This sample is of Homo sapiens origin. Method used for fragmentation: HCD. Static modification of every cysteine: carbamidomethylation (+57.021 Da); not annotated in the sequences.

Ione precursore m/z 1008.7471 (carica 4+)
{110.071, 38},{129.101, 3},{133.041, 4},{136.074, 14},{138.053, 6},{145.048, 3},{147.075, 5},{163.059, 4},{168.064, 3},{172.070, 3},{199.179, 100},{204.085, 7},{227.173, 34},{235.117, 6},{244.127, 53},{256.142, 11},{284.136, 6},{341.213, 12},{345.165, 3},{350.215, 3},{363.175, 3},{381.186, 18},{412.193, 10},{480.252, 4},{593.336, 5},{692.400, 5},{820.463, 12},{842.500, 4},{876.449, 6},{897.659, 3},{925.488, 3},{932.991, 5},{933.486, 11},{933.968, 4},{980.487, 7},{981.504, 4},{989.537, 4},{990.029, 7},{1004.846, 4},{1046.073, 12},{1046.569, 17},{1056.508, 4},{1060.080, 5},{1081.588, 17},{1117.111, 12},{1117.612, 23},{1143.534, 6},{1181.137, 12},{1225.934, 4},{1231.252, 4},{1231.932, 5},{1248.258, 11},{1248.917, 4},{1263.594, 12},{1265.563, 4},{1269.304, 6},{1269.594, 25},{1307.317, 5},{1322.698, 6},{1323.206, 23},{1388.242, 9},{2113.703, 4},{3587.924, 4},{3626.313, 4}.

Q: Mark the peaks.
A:
110.071	imm. H
133.041	imm. C(cam)
136.074	imm. Y
147.075	y1
172.070	int NG
199.179	a2
227.173	b2
235.117	int HP
244.127	y2
256.142	int PW-CO
284.136	int PW
341.213	b3
350.215	int LVH
363.175	y3-H2O
381.186	y3
412.193	int QPW
480.252	y4
593.336	y5
692.400	y6
820.463	y8
876.449	y15^2
932.991	y16^2
980.487	y9
989.537	y17^2
1046.073	y18^2
1046.569	y18^2 iso1
1081.588	y19^2
1117.111	y20^2
1117.612	y20^2 iso1
1181.137	y21^2
1231.252	y32^3
1263.594	b33^3
1322.698	y23^2

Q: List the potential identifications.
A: IINGSDCDM[Oxidation]HTQPWQAALLLRPNQLYCGAVLVHPQ
Confidence in the match: 0.99

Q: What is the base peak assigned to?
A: m/z 199.179 is a2: the first 2 residues (II), charge 1+, minus CO.

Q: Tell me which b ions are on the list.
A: b2, b3 and b33.

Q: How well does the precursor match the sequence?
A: From the calculated m/z, 1008.7474, an error of -0.3 ppm follows.

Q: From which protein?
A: Kallikrein-5 (KLK5, Q9Y337), residues 67 to 101.